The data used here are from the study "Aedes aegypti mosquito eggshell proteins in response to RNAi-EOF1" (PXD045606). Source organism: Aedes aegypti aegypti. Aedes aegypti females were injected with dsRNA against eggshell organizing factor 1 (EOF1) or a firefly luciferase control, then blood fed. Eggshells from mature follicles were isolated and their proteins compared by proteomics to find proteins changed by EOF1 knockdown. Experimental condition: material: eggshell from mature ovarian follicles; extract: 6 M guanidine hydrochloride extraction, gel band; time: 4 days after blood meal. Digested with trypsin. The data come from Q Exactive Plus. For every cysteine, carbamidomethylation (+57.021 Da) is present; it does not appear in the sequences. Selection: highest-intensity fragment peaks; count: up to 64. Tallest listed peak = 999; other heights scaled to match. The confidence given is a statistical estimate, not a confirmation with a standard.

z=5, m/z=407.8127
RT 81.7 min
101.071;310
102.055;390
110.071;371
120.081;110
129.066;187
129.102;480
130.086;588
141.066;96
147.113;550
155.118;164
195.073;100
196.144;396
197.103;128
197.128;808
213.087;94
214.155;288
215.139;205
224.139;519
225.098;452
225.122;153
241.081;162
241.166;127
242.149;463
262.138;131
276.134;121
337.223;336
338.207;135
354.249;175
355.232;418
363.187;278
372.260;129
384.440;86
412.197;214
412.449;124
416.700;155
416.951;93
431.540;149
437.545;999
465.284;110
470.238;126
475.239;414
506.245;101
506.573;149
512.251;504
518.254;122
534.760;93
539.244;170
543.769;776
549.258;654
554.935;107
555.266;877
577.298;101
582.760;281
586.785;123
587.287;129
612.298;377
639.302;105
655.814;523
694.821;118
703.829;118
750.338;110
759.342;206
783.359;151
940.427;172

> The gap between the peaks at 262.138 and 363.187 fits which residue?
The gap is 101.049, which matches threonine (T), residue mass 101.048.

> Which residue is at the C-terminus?
Lysine, symbol K.

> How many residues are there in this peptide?
17 residues.

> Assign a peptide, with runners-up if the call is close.
1) QLLQELSHFRPHGETDK, probability 99%

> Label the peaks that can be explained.
147.113 y1
262.138 y2
363.187 y3
783.359 y7
470.238 y8(2+)
543.769 y9(2+)
612.298 y10(2+)
655.814 y11(2+)
437.545 y11(3+)
475.239 y12(3+)
518.254 y13(3+)
242.149 b2
355.232 b3
129.102 y1-H2O
130.086 y1-NH3
534.760 y9-H2O(2+)
224.139 b2-H2O
225.122 b2-NH3
337.223 b3-H2O
338.207 b3-NH3
465.284 b4-H2O
101.071 a1
214.155 a2
197.103 internal SH-CO
225.098 internal SH
102.055 immonium E
110.071 immonium H
120.081 immonium F

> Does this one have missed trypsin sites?
No missed cleavages.

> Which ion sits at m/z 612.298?
The peak at m/z 612.298 belongs to y10(2+), i.e. the last 10 residues (HFRPHGETDK), charge 2+.